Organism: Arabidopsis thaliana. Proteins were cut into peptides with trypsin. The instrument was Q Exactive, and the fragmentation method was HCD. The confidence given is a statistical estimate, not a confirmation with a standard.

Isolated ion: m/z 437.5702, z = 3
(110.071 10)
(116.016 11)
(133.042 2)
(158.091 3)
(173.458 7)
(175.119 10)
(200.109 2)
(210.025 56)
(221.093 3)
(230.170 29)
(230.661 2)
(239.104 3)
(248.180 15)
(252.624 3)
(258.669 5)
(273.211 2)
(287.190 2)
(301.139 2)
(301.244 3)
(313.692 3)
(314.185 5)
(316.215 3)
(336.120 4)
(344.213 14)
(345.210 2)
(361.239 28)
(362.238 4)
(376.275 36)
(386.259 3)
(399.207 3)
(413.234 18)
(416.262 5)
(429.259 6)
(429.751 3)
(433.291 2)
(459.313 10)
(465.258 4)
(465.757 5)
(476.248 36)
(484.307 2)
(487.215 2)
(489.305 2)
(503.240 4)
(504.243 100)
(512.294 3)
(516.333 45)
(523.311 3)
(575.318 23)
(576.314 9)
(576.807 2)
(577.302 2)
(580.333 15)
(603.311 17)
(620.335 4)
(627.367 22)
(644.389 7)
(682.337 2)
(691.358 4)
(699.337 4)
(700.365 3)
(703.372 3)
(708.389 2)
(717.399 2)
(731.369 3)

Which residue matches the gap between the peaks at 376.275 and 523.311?
Gap of 147.036 observed, consistent with residue mass 147.035 for methionine (M) with oxidation.

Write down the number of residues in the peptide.
Its length is 8 residues.

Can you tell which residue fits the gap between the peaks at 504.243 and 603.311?
The step is 99.068; valine (V) has residue mass 99.068 and matches it.

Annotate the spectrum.
  376.28 y1
  523.31 y2
  580.33 y3
  708.39 y4
  287.19 b1
  344.21 b2
  504.24 b3
  603.31 b4
  731.37 b5
  459.31 y2-64
  516.33 y3-64
  644.39 y4-64
  691.36 y4-17
  316.22 a2
  476.25 a3
  575.32 a4
  703.37 a5
  133.04 immonium C(cam)
  230.17 whole tag

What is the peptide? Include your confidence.
1. [+229.1629]-GGC[+57.0215]VQGM[+15.9949]K[+229.1629] (99%)